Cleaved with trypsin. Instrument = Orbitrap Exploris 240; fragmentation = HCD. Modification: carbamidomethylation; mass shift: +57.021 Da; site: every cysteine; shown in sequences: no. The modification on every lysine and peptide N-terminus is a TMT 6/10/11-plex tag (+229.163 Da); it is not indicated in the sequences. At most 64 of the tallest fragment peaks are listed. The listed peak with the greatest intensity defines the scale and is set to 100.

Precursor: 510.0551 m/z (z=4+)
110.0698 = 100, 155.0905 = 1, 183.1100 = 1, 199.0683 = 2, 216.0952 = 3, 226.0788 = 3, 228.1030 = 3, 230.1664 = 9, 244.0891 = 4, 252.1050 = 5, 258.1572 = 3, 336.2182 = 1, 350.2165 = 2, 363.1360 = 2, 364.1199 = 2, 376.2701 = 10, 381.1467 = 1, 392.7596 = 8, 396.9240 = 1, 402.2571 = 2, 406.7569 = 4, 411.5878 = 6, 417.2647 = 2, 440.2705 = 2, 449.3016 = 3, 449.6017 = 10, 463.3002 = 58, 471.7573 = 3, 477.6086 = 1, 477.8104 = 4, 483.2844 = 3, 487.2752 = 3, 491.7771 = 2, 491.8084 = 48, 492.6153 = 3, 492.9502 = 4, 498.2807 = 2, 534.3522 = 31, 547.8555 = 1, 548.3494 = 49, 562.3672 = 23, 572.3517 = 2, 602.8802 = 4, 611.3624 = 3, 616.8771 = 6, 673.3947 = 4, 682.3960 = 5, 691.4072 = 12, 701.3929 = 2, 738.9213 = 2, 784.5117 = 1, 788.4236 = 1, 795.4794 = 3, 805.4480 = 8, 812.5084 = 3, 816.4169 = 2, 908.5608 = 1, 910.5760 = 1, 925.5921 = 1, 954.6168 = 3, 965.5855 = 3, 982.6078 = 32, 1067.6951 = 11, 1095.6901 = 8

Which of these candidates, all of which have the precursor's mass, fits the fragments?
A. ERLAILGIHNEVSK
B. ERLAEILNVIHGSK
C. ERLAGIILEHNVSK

Which one? A, ERLAILGIHNEVSK.

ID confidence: 98%
Fragment annotation:
110.0698: Imm-H
216.0952: internal NE-CO
226.0788: internal NE-H2O
230.1664: tag ion
244.0891: internal NE
252.1050: internal HN
258.1572: b2^2
350.2165: b4^2
363.1360: internal HNE-H2O
376.2701: y1
381.1467: internal HNE
406.7569: b5^2
411.5878: b9^3
449.6017: b10^3
463.3002: y2
471.7573: y6^2
491.8084: b7^2
492.6153: b11^3
492.9502: b11^3 13C
498.2807: b2-NH3
548.3494: b8^2
562.3672: y3
611.3624: b3-NH3
616.8771: b9^2
673.3947: y4-H2O
682.3960: b4-NH3
691.4072: y4
784.5117: a5
788.4236: y5-NH3
795.4794: b5-NH3
805.4480: y5
812.5084: b5
908.5608: b6-NH3
925.5921: b6
954.6168: a7
965.5855: b7-NH3
982.6078: b7
1067.6951: a8
1095.6901: b8